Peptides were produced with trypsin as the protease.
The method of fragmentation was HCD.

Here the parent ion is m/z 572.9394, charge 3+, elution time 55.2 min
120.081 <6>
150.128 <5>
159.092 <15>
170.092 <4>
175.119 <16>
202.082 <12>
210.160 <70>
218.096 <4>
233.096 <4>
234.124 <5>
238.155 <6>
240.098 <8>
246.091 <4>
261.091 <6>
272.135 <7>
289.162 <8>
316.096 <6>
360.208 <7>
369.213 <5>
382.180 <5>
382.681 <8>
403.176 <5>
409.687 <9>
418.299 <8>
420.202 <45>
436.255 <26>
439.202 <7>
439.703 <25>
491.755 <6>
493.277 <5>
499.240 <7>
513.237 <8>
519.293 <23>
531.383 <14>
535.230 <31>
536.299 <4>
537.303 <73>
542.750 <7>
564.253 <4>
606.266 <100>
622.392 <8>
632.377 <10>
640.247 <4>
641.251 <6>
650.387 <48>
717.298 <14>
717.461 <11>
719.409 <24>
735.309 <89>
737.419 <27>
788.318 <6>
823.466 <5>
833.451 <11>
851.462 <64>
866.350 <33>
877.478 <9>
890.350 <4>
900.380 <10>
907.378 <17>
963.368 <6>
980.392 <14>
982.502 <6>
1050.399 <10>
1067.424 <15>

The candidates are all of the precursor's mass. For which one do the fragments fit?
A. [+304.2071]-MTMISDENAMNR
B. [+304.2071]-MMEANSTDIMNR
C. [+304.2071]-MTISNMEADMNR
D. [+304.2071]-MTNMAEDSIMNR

C. Matched b and y ions: 5 for A, 4 for B, 15 for C and 5 for D.

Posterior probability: 99%
Ions assigned: 175.119 [y1], 202.082 [internal-SN], 218.096 [internal-NM-CO], 233.096 [internal-ME-CO], 246.091 [internal-NM], 261.091 [internal-ME], 272.135 [y2-NH3], 289.162 [y2], 403.176 [y3-NH3], 420.202 [y3], 436.255 [b1], 519.293 [b2-H2O], 535.230 [y4], 537.303 [b2], 606.266 [y5], 622.392 [a3], 632.377 [b3-H2O], 650.387 [b3], 717.298 [y6-H2O], 719.409 [b4-H2O], 735.309 [y6], 737.419 [b4], 823.466 [a5], 833.451 [b5-H2O], 851.462 [b5], 866.350 [y7], 963.368 [y8-NH3], 980.392 [y8], 982.502 [b6], 1050.399 [y9-NH3], 1067.424 [y9]